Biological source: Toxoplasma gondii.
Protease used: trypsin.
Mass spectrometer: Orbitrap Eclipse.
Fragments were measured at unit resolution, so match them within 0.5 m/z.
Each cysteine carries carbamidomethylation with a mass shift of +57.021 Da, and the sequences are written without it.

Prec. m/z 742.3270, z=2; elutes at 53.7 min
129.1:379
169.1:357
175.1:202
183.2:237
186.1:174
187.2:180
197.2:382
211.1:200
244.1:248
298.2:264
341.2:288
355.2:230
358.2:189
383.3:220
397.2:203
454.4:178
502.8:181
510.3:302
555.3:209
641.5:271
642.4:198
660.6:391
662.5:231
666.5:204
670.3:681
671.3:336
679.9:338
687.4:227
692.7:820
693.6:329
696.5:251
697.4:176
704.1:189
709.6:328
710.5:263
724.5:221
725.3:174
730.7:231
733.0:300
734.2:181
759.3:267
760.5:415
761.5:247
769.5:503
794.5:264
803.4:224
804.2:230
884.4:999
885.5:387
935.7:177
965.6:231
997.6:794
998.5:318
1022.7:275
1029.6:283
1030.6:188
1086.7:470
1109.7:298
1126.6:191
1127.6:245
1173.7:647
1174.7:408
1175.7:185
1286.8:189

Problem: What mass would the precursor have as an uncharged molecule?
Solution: Result 1482.639 Da; calc: (m/z − 1.00728) × 2.

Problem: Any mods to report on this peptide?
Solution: No, nothing to report.

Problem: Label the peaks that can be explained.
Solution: y1 at 175.1, b3 at 244.1, b4-17 at 341.2, b4 at 358.2, y4 at 510.3, y5 at 670.3, y5 iso1 at 671.3, a7 at 687.4, y6 at 769.5, y7 at 884.4, y7 iso1 at 885.5, y8 at 997.6, y8 iso1 at 998.5, y9 at 1126.6

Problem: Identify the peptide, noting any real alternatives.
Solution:
  GDANELDVCSTFR [0.99]

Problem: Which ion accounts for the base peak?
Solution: Peak m/z 884.4 -> y7: the last 7 residues (DVCSTFR), charge 1+.

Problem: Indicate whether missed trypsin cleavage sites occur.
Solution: The peptide contains none.

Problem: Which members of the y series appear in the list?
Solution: y1, y4, y5, y6, y7, y8 and y9.

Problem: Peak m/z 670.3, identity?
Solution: Ion: y5. m/z: 670.3. Corresponds to the last 5 residues (CSTFR), charge 1+.